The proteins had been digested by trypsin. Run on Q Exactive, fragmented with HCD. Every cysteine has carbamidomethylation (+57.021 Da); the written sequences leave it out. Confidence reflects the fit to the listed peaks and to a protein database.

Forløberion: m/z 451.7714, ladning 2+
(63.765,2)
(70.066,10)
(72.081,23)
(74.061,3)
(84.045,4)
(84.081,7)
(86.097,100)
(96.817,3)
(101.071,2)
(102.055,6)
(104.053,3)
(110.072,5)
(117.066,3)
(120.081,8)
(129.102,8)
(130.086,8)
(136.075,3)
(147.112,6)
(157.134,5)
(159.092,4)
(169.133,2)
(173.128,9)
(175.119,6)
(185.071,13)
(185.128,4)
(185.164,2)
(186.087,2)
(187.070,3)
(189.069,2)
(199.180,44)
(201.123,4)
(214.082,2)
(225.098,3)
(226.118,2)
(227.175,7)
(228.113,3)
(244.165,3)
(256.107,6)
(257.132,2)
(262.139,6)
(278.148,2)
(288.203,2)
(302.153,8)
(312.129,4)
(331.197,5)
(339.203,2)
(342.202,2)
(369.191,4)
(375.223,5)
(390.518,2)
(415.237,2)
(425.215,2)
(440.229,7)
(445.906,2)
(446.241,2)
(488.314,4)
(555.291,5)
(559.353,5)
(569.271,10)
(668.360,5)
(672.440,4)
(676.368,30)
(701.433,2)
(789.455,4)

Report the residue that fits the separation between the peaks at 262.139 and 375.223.
The gap is 113.084, which matches leucine or isoleucine (L/I), residue mass 113.084.

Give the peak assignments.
{"y(1)": 147.112, "y(2)": 262.139, "y(3)": 375.223, "y(6)": 676.368, "y(7)": 789.455, "b(2)": 227.175, "b(4)": 415.237, "y(1)-18": 129.102, "y(1)-17": 130.086, "a(2)": 199.180, "int(GM)": 189.069, "int(IGM)": 302.153, "int(LLD)": 342.202, "immonium K-17": 84.081, "immonium L/I": 86.097, "immonium M": 104.053}

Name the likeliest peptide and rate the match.
LIGMLLDK
Est. probability: 0.99

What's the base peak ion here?
m/z 86.097, ion immonium L/I, the immonium ion of leucine or isoleucine.

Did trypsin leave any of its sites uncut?
No missed cleavages.

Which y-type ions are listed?
y1, y2, y3, y6 and y7.